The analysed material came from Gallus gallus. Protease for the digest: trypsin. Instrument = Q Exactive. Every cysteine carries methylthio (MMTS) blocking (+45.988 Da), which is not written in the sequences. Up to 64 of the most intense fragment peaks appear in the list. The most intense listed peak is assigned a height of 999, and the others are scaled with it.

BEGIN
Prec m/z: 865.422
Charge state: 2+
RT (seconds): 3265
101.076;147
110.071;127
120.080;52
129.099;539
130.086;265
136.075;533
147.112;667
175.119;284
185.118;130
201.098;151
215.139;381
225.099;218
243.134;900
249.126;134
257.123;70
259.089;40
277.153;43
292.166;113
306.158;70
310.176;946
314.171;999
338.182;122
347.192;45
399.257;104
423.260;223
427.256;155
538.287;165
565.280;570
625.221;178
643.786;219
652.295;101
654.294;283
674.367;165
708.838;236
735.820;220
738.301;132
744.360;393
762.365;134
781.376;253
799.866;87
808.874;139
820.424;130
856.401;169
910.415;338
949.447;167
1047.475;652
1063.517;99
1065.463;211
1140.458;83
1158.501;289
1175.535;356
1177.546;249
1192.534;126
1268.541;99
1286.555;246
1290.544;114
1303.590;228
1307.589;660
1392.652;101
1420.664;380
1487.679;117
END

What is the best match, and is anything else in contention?
#1 IEALQQHENEDIYK: 0.99

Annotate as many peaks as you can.
147.112 y(1) +K, 310.176 y(2) +Y, 423.260 y(3) +I, 538.287 y(4) +D, 781.376 y(6) +NE, 910.415 y(7) +E, 1047.475 y(8) +H, 1175.535 y(9) +Q, 1303.590 y(10) +Q, 652.295 y(10)++, 708.838 y(11)++ +L, 744.360 y(12)++ +A, 808.874 y(13)++ +E, 243.134 b(2) +IE, 314.171 b(3) +A, 427.256 b(4) +L, 820.424 b(7) +QQH, 1063.517 b(9) +EN, 1307.589 b(11) +ED, 654.294 b(11)++, 1420.664 b(12) +I, 130.086 y(1)-NH3, 292.166 y(2)-H2O, 1158.501 y(9)-NH3, 1286.555 y(10)-NH3, 643.786 y(10)-NH3++, 799.866 y(13)-H2O++, 1290.544 b(11)-NH3, 215.139 a(2), 399.257 a(4), 257.123 QQ internal, 277.153 IY internal, 110.071 imm H, 136.075 imm Y

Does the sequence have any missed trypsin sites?
It has none.

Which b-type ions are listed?
b2, b3, b4, b7, b9, b11 and b12.